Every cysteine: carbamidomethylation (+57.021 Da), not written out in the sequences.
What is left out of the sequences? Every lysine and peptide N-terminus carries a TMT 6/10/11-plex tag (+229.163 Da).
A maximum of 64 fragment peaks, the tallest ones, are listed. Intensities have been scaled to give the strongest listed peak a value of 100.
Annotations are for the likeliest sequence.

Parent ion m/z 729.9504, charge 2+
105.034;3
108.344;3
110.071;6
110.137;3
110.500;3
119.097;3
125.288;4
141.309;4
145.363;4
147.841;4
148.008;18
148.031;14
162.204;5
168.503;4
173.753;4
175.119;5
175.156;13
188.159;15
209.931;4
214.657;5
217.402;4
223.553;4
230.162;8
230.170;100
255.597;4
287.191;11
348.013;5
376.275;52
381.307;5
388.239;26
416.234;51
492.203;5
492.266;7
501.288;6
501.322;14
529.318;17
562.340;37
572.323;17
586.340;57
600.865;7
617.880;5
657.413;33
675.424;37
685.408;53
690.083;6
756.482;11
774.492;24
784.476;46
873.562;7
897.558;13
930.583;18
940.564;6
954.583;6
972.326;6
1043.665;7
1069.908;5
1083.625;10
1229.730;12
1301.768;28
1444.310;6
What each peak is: tag ion at 230.170, b1 at 287.191, y1 at 376.275, a2 at 388.239, b2 at 416.234, a3 at 501.322, b3 at 529.318, y3 at 562.340, b4 at 586.340, y4-H2O at 657.413, y4 at 675.424, b5 at 685.408, y5-H2O at 756.482, y5 at 774.492, b6 at 784.476, y6 at 873.562, b7 at 897.558, y7 at 930.583, b8 at 954.583, y8 at 1043.665, b9 at 1083.625
Top hit: GELGVVLGEK
Estimated confidence: 99%
Mods: only the fixed ones
Molecular formula: C60[13C]8H117N13[15N]2O19
Precursor mass error: +0.2 ppm
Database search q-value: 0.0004
From protein: A-kinase anchor protein 9 (Akap9, Q70FJ1)
Location: 493-502
Observed mass: 1457.886 Da

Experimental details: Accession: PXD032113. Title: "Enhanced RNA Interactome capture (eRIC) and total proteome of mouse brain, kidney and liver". Biological source: Mus musculus. Conditions of this sample: strain: C57BL/6J; genotype: wild type. The enzyme used for digestion was trypsin. The instrument in this experiment was Orbitrap Fusion Lumos.